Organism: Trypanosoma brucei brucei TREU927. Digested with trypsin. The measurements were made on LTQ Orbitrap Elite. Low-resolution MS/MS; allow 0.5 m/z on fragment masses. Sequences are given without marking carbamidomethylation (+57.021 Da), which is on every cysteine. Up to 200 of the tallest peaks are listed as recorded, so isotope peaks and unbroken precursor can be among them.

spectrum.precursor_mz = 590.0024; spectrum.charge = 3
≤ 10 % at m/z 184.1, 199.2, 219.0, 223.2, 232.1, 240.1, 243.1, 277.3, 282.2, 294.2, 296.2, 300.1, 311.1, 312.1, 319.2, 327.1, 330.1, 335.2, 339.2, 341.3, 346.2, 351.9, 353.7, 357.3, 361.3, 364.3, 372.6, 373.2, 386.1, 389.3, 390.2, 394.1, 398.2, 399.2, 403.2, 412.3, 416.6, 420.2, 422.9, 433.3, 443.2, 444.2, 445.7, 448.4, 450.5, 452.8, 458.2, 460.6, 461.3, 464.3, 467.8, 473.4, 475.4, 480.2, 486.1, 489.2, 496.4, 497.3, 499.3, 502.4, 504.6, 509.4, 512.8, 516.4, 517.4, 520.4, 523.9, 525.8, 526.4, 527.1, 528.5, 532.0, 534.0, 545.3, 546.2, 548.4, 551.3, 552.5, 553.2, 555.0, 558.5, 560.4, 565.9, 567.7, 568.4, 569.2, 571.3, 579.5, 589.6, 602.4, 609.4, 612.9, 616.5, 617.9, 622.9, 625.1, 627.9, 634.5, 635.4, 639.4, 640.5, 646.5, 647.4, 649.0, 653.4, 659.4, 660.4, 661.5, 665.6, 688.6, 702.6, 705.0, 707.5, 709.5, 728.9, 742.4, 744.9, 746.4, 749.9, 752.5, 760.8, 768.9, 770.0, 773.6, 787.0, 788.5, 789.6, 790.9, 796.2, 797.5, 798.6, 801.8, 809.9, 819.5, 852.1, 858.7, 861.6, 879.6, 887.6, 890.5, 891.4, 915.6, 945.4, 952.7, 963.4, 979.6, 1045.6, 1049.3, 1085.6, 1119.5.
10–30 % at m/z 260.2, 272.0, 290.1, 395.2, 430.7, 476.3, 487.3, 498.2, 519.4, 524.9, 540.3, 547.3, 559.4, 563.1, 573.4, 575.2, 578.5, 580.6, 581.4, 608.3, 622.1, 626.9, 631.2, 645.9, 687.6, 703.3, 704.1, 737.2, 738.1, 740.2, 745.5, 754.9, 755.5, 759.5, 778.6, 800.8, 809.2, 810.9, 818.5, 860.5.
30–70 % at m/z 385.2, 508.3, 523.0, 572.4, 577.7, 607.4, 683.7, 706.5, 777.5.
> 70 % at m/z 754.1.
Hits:
* ECILKPHLAVVIYGR	99%
Formula: C81H134N22O20S
Calculated mass: 1766.9865 Da
Precursor error: -0.7 ppm
Bond coverage: 11 of 14
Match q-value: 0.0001
Protein match: Uncharacterized protein (Tb08.30K1.710, Q57TT3)
Residues: 348-362
Observed mass: 1766.985 Da
Annotation: 272.0 (b2-H2O); 290.1 (b2); 385.2 (b3-H2O); 386.1 (b3-H2O isotope); 395.2 (y3); 403.2 (b3); 445.7 (y8^2); 498.2 (b4-H2O); 499.3 (b4-H2O isotope); 508.3 (y4); 509.4 (y4 isotope); 516.4 (b4); 523.0 (b9-H2O^2); 532.0 (b9^2); 547.3 (y14^3); 563.1 (y10^2); 572.4 (b10-H2O^2); 607.4 (y5); 608.3 (y5 isotope); 626.9 (y11^2); 631.2 (b11^2); 683.7 (y12^2); 687.6 (b12^2); 706.5 (y6); 707.5 (y6 isotope); 740.2 (y13^2); 777.5 (y7); 778.6 (y7 isotope)